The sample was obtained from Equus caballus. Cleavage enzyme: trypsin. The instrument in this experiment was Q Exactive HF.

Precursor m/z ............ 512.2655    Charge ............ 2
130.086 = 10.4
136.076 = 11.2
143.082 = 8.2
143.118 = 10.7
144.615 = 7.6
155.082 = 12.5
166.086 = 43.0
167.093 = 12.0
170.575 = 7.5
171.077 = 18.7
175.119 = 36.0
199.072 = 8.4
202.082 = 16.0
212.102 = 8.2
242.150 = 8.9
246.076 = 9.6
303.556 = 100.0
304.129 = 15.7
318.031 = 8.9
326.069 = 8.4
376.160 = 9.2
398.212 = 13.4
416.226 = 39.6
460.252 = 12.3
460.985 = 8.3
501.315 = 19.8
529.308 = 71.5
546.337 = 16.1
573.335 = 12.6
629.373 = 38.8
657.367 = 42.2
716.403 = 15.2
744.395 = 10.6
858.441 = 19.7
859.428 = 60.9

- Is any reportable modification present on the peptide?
  Negative.

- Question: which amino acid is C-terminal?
  It is phenylalanine (F).

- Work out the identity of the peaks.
  166.086 (y1); 416.226 (b4); 529.308 (b5); 657.367 (b6); 744.395 (b7); 858.441 (b8); 398.212 (b4-H2O); 501.315 (a5); 629.373 (a6); 716.403 (a7)

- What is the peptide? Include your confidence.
  * RTGTLQSNF (0.99)

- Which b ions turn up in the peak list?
  b4, b5, b6, b7 and b8.

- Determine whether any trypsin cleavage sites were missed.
  1, C-terminal to R1.

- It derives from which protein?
  Procollagen C-endopeptidase enhancer (PCOLCE, F6WZ69), residues 381 to 389.